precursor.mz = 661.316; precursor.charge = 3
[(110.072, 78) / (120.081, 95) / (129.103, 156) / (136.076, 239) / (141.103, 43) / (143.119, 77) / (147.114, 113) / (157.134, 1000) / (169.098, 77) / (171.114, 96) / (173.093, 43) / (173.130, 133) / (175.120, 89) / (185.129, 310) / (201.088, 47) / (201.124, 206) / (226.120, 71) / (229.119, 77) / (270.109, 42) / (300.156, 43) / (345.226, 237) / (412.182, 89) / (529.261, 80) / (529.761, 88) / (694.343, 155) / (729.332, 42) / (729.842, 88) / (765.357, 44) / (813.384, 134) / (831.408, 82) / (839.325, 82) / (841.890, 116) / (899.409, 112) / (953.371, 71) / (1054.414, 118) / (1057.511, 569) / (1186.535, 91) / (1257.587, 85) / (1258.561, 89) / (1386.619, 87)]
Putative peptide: ALDGPAAEAEPEHSFDGLR
Certainty: 0.99
Other candidates: nothing close
PTMs: none | Formula: C85H128N24O31 | Monoisotopic mass: 1980.9177 Da | Matched intensity: 78% | Residues whose order the peaks leave open: A1-L2, P5-A6, P11-E12, S14-D16, G17-L18
Assigned peaks: 175.120 is y(1), 345.226 is y(3), 694.343 is y(6), 831.408 is y(7), 1057.511 is y(9), 529.261 is y(9)++, 1186.535 is y(10), 1257.587 is y(11), 1386.619 is y(12), 729.332 is y(13)++, 813.384 is y(15)++, 841.890 is y(16)++, 899.409 is y(17)++, 185.129 is b(2), 300.156 is b(3), 157.134 is a(2), 141.103 is PA-CO internal, 143.119 is GL-CO internal, 169.098 is PA internal, 171.114 is GL internal, 173.093 is AE-CO internal, 201.088 is AE internal, 201.124 is LD-CO internal, 226.120 is GPA internal, 229.119 is LD internal, 270.109 is DGP internal, 110.072 is imm H, 120.081 is imm F, 529.761 is y(9)++ iso1

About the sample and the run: The sample comes from Homo sapiens. Sample details: material: cell line. MS/MS fragmentation: HCD.